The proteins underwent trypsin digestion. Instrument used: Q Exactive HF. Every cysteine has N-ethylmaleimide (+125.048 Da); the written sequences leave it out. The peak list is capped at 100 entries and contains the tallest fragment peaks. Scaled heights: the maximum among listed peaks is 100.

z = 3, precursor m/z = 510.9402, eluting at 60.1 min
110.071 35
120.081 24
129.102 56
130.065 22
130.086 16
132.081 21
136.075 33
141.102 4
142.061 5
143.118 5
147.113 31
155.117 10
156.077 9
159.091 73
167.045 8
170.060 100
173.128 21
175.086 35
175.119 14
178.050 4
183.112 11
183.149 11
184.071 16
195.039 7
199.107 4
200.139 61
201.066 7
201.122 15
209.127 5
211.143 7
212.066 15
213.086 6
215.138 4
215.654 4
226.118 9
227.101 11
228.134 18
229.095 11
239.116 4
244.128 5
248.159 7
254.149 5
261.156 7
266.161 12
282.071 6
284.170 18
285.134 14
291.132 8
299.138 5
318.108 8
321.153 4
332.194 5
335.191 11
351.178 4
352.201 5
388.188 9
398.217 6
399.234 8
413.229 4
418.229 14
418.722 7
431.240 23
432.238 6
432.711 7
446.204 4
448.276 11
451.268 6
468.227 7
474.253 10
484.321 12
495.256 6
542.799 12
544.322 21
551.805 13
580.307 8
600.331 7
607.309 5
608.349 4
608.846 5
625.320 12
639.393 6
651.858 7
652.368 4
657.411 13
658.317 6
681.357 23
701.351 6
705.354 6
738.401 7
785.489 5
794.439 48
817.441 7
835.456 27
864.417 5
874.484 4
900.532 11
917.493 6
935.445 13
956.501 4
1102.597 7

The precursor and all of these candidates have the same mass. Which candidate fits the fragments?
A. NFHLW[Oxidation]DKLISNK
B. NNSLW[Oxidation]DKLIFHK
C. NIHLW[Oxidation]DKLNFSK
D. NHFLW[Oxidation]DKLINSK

It's B: NNSLW[Oxidation]DKLIFHK. Compare the matched b and y ions: 2 for A, 12 for B, 4 for C and 1 for D.

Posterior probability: 0.90
Fragment ions: Imm-H = 110.07, Imm-F = 120.08, y1-H2O+ = 129.10, y1-NH3+ = 130.09, y1+ = 147.11, Imm-W = 159.09, b2-NH3+ = 212.07, b2+ = 229.10, y2-H2O+ = 266.16, y2+ = 284.17, int. IFH = 398.22, y3-H2O+ = 413.23, y3+ = 431.24, int. W[Oxidation]DK = 446.20, y8-H2O++ = 542.80, y4+ = 544.32, y8++ = 551.81, y9++ = 608.35, y9++ 13C = 608.85, y10++ = 651.86, y5+ = 657.41, y6+ = 785.49, y7+ = 900.53, y8+ = 1102.60